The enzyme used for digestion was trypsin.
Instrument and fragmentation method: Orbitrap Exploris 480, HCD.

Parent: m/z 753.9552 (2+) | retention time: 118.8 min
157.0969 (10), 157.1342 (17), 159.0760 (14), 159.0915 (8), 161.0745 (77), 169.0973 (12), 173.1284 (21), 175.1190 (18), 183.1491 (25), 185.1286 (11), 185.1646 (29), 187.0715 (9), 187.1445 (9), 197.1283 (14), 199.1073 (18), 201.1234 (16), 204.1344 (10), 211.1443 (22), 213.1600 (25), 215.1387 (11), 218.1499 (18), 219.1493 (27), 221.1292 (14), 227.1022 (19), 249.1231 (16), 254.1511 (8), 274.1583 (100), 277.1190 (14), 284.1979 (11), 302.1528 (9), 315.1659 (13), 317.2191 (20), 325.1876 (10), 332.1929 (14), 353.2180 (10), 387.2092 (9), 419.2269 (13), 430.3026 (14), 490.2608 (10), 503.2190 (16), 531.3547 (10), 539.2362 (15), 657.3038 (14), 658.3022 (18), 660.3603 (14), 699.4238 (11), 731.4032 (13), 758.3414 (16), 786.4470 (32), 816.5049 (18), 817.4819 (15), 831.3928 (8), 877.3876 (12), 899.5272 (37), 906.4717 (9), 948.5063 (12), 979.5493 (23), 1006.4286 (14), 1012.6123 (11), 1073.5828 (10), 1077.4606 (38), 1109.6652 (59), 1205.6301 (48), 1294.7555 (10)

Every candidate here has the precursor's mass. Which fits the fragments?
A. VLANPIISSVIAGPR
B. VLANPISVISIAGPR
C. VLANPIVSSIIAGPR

A: VLANPIISSVIAGPR. Looking at matched b and y ions, we get 9 for A, 7 for B and 7 for C.

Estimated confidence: 99%
Labelled peaks: 175.1190 (y1) | 185.1646 (a2) | 213.1600 (b2) | 284.1979 (b3) | 325.1876 (internal-NPI) | 699.4238 (y7) | 786.4470 (y8) | 899.5272 (y9) | 1012.6123 (y10) | 1109.6652 (y11) | 1294.7555 (y13)